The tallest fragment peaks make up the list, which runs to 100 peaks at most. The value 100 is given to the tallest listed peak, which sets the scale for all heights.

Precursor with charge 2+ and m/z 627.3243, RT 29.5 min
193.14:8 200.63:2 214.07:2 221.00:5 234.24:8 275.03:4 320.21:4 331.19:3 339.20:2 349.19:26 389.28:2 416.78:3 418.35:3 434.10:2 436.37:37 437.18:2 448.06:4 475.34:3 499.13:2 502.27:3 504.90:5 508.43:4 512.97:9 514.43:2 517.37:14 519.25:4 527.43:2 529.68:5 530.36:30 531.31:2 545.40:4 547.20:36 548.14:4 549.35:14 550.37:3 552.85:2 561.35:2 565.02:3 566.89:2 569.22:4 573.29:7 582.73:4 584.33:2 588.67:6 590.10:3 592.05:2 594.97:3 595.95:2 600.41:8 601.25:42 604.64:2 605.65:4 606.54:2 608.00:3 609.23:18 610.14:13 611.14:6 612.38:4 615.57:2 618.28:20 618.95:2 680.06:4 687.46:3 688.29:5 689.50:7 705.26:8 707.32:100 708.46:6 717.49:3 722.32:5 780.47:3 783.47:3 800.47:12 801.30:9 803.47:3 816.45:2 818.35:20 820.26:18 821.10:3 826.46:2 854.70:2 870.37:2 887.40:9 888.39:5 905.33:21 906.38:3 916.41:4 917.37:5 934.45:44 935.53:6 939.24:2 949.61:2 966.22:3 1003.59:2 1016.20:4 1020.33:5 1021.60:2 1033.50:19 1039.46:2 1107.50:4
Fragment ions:
234.24: y2
349.19: y3
436.37: y4
549.35: y5
707.32: y7
820.26: y8
934.45: y9
1033.50: y10
517.37: y10^2
221.00: b2
320.21: b3
547.20: b5
705.26: b7
818.35: b8
905.33: b9
1020.33: b10
1107.50: b11
331.19: y3-H2O
803.47: y8-NH3
916.41: y9-H2O
917.37: y9-NH3
530.36: b5-NH3
600.41: b6-H2O
601.25: b6-NH3
688.29: b7-NH3
800.47: b8-H2O
887.40: b9-H2O
193.14: a2
519.25: a5
437.18: y4 isotope
548.14: b5 isotope
550.37: y5 isotope
708.46: y7 isotope
821.10: y8 isotope
906.38: b9 isotope
935.53: y9 isotope
Shortlist:
  GYVNLASLSDSK, 0.99
Modified residues: none; Formula: C54H88N14O20; Share of listed intensity explained: 68%; Backbone bonds with an ion: 9 of 11; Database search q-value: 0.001; Organism: Trypanosoma brucei; Precursor neutral mass: 1252.634 Da; Order not fixed by the main ion series: G1-Y2, A6-S7

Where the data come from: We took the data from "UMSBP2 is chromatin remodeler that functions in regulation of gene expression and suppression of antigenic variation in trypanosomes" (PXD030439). Origin (species): Trypanosoma brucei. The study examines whether the Trypanosoma brucei zinc-finger protein UMSBP2 acts as a chromatin remodeler. Proteins binding UMSBP2 were captured from cell lysate on an affinity column carrying UMSBP2, eluted with high salt, separated by SDS-PAGE, and gel bands were identified by LC-MS/MS. Cell lysate passed over TbUMSBP2 affinity column; high-salt eluates separated by SDS-PAGE, bands excised and trypsin-digested; peptides analysed by LC-MS/MS on LTQ Orbitrap. Conditions of this sample: material: cell lysate; treatment: affinity pull-down with TbUMSBP2 bait; extract: high-salt eluate, SDS-PAGE gel band, tryptic digest. For digestion, trypsin was used. Acquired on LTQ Orbitrap with CID. MS2 resolution: low (0.5 m/z tolerance).